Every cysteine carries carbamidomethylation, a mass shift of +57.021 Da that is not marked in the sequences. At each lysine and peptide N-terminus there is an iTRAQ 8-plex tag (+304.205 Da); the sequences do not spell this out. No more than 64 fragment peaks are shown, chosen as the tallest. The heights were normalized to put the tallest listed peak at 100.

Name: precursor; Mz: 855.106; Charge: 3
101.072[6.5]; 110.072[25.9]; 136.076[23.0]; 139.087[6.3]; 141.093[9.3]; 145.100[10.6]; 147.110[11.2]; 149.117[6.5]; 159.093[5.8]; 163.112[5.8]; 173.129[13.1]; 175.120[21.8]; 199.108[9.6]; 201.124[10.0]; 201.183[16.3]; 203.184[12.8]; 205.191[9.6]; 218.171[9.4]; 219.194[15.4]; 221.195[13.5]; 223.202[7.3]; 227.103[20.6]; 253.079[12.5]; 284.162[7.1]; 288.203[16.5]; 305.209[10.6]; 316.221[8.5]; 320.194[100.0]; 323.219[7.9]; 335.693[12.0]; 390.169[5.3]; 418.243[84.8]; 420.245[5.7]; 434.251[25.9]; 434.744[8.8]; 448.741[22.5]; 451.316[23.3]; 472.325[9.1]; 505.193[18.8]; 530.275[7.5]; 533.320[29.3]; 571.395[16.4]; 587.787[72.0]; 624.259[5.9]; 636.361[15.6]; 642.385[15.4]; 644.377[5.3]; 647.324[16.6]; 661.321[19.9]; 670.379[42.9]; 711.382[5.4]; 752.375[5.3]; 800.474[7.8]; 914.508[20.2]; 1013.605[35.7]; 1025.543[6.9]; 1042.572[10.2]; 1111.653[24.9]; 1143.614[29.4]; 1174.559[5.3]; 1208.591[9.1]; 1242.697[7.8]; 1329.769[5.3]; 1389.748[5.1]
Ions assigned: [(587.787, "b7(2+)"), (670.379, "b3"), (1143.614, "y10"), (533.320, "b2"), (110.072, "immonium H"), (434.251, "b1"), (136.076, "immonium Y"), (448.741, "b5(2+)"), (175.120, "y1"), (227.103, "int PE"), (914.508, "y8"), (661.321, "b8(2+)"), (505.193, "int PEYD"), (288.203, "y2"), (571.395, "y5"), (642.385, "a3"), (173.129, "int VT-CO"), (335.693, "b3(2+)"), (1042.572, "y9"), (201.124, "int VT"), (199.108, "int PE-CO"), (472.325, "y4"), (800.474, "y7"), (1242.697, "y11"), (530.275, "b6(2+)"), (1025.543, "y9-NH3"), (101.072, "immonium Q"), (390.169, "int PEY"), (1174.559, "b7"), (752.375, "b10-H2O(2+)"), (1389.748, "y12")]
Best hit: EVHPEYDFVTQNNDVALLR
Chance of being right: 0.99
Alternative assignments: none found
Modified residues: only the fixed ones
Calculated monoisotopic mass: 2562.3021 Da
Matched intensity: 50%
Cleavages seen: 15 of 18
Protein match: Trypsin (C7M84_011579, A0A3R7MUP3)
Residues: 145-163
Taxon: Penaeus vannamei
Order not shown by the fragments: P4-E5, N13-D14, A16-L17

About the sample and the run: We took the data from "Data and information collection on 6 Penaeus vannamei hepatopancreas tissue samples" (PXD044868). The sample material stems from Penaeus vannamei. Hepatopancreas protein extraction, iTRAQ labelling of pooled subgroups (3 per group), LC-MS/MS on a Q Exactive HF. Recorded for this sample: material: hepatopancreas; treatment: white spot syndrome virus infection; time: 12 h post infection. Protein cleavage by trypsin. Measured on Q Exactive HF.